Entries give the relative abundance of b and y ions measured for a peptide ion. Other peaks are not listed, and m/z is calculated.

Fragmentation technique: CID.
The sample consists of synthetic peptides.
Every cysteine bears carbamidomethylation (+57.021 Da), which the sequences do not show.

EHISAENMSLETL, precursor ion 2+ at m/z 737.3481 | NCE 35
[233.150,29] y2;[267.109,3] b2;[362.192,19] y3;[380.193,8] b3;[467.225,4] b4;[475.276,7] y4;[500.214,1] b9++;[538.262,8] b5
[556.756,8] b10++;[562.308,23] y5;[621.277,46] b11++;[667.305,25] b6;[671.801,100] b12++;[672.827,88] y12++;[693.349,17] y6;[781.348,11] b7
[807.392,14] y7;[912.388,46] b8;[936.434,4] y8;[999.420,21] b9;[1007.471,3] y9;[1094.503,21] y10;[1112.504,49] b10;[1207.588,2] y11
[1241.547,79] b11

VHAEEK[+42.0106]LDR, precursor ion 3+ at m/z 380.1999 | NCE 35
[175.119,4] y1;[202.119,6] y3++;[237.135,2] b2;[283.632,3] b5++;[287.171,14] y4++;[290.146,36] y2;[308.172,1] b3;[351.693,9] y5++
[368.685,100] b6++;[403.230,85] y3;[416.214,7] y6++;[425.227,22] b7++;[437.214,5] b4;[451.733,2] y7++;[482.740,2] b8++;[566.257,7] b5
[573.336,3] y4;[736.362,10] b6

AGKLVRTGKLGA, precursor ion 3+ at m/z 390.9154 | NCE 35
[129.066,4] b2;[313.211,3] b6++;[351.716,6] y7++;[363.735,100] b7++;[370.245,4] b4;[401.251,6] y8++;[456.293,3] b9++;[457.793,27] y9++
[512.835,6] b10++;[521.840,12] y10++;[541.346,3] b11++;[546.325,2] y6;[550.351,13] y11++;[726.462,1] b7

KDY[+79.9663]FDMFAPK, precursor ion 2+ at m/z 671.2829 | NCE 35
[244.166,31] y2;[315.203,11] y3;[375.131,3] b5++;[428.207,1] y7++;[462.271,7] y4;[487.159,5] b3;[514.185,1] b7++;[549.704,3] b8++
[593.312,39] y5;[598.230,5] b9++;[607.235,5] y9++;[634.227,4] b4;[708.339,7] y6;[749.254,34] b5;[855.407,11] y7;[880.295,11] b6
[1027.363,21] b7;[1098.400,100] b8;[1195.453,3] b9;[1213.464,39] y9

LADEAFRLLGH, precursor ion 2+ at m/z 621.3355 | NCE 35
[185.128,4] b2;[213.098,27] y2;[298.187,6] y5++;[300.155,9] b3;[326.182,11] y3;[402.206,4] b7++;[407.240,6] y7++;[429.198,10] b4
[439.266,12] y4;[458.748,6] b8++;[471.761,34] y8++;[500.235,7] b5;[515.290,4] b9++;[529.275,56] y9++;[543.801,7] b10++;[564.793,53] y10++
[595.367,26] y5;[647.304,5] b6;[742.436,35] y6;[803.405,16] b7;[813.473,32] y7;[916.489,26] b8;[942.516,12] y8;[1029.573,100] b9
[1057.542,19] y9;[1086.594,69] b10;[1128.580,3] y10

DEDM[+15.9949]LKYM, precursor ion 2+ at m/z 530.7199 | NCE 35
[150.058,2] y1;[245.077,17] b2;[277.654,3] y4++;[313.122,55] y2;[351.172,3] y5++;[360.104,20] b3;[408.685,12] y6++;[441.217,37] y3
[456.194,100] b7++;[473.206,9] y7++;[507.139,24] b4;[554.301,9] y4;[620.223,42] b5;[701.336,13] y5;[748.318,33] b6;[816.363,44] y6
[911.382,53] b7

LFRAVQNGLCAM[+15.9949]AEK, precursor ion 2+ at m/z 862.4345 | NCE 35
[347.193,40] y3;[417.261,20] b3;[565.265,20] y5;[587.366,60] b5;[715.425,80] b6;[725.296,40] y6;[789.382,60] b14++;[886.489,20] b8
[895.401,20] y8;[999.573,100] b9;[1009.444,20] y9;[1137.503,20] y10;[1159.604,40] b10;[1230.641,60] b11;[1377.677,40] b12;[1448.714,20] b13
[1577.756,40] b14

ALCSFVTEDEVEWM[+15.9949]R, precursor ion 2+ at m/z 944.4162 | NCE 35
[322.154,7] y2;[345.159,4] b3;[432.191,3] b4;[508.234,39] y3;[555.232,1] y8++;[579.260,11] b5;[605.756,2] y9++;[637.276,67] y4
[655.290,3] y10++;[678.328,20] b6;[728.824,2] y11++;[736.345,24] y5;[772.340,2] y12++;[779.376,11] b7;[852.356,18] y13++;[865.387,14] y6
[908.418,28] b8;[980.414,47] y7;[1023.445,10] b9;[1109.457,34] y8;[1152.488,20] b10;[1210.505,100] y9;[1251.556,32] b11;[1309.573,42] y10
[1380.599,29] b12;[1456.641,10] y11;[1543.673,12] y12;[1566.678,9] b13;[1713.714,9] b14

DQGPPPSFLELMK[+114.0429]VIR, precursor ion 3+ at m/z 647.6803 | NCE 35
[244.093,14] b2;[288.203,3] y2;[301.114,5] b3;[380.729,1] y5++;[387.271,3] y3;[398.167,1] b4;[437.271,2] y6++;[501.792,2] y7++
[558.334,3] y8++;[592.273,1] b6;[629.409,17] y4;[631.868,3] y9++;[679.305,2] b7;[723.911,3] y11++;[760.450,3] y5;[772.437,22] y12++
[777.885,1] b13++;[820.963,31] y13++;[826.373,2] b8;[827.419,2] b14++;[849.474,100] y14++;[873.534,1] y6;[883.961,2] b15++;[1068.500,1] b10

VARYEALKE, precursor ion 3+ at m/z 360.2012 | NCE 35
[148.060,1] y1;[171.113,2] b2;[230.642,2] y4++;[276.155,2] y2;[310.164,7] b5++;[327.214,1] b3;[345.682,2] b6++;[389.239,4] y3
[454.745,17] y7++;[460.277,8] y4;[490.277,100] b4;[619.320,1] b5;[803.441,1] b7

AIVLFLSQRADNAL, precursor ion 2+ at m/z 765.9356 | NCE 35
[284.197,2] b3;[397.281,2] b4;[432.209,2] y4;[503.246,2] y5;[514.816,2] b9++;[544.349,4] b5;[550.335,2] b10++;[607.848,5] b11++
[657.433,8] b6;[659.347,4] y6;[664.870,31] b12++;[673.875,2] y12++;[700.388,100] b13++;[744.465,4] b7;[787.406,3] y7;[872.524,3] b8
[874.438,6] y8;[987.522,3] y9;[1028.625,9] b9;[1099.662,11] b10;[1134.590,2] y10;[1214.689,6] b11;[1328.732,3] b12